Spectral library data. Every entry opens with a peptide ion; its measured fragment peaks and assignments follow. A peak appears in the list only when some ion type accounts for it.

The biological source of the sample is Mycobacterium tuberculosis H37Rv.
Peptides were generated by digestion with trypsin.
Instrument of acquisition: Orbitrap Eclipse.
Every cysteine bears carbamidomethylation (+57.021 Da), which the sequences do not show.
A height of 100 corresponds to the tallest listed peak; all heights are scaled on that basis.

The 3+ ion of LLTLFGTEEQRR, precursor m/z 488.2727
[
{120.080, 11} "imm. F"
{175.118, 12} "y(1)"
{187.144, 22} "internal-LT-CO"
{197.127, 3} "internal-LT-H2O"
{199.180, 30} "a(2)"
{215.138, 8} "internal-LT"
{227.175, 8} "b(2)"
{230.142, 2} "y(3)²⁺"
{294.665, 3} "y(4)²⁺"
{310.213, 4} "b(3)-H2O"
{328.225, 2} "b(3)"
{409.709, 2} "y(6)²⁺"
{438.221, 13} "y(7)²⁺"
{442.252, 3} "y(3)-NH3"
{459.278, 3} "y(3)"
{503.245, 5} "y(8)-NH3²⁺"
{511.756, 38} "y(8)²⁺"
{568.298, 22} "y(9)²⁺"
{571.296, 4} "y(4)-NH3"
{609.815, 5} "y(10)-H2O²⁺"
{610.319, 5} "y(10)-H2O²⁺+i"
{618.822, 100} "y(10)²⁺"
{666.357, 8} "y(11)-H2O²⁺"
{675.365, 19} "y(11)²⁺"
{700.340, 3} "y(5)-NH3"
{717.364, 2} "y(5)"
{801.393, 2} "y(6)-NH3"
{858.407, 12} "y(7)-NH3"
{1005.476, 10} "y(8)-NH3"
{1022.507, 3} "y(8)"
]
Match confidence: confident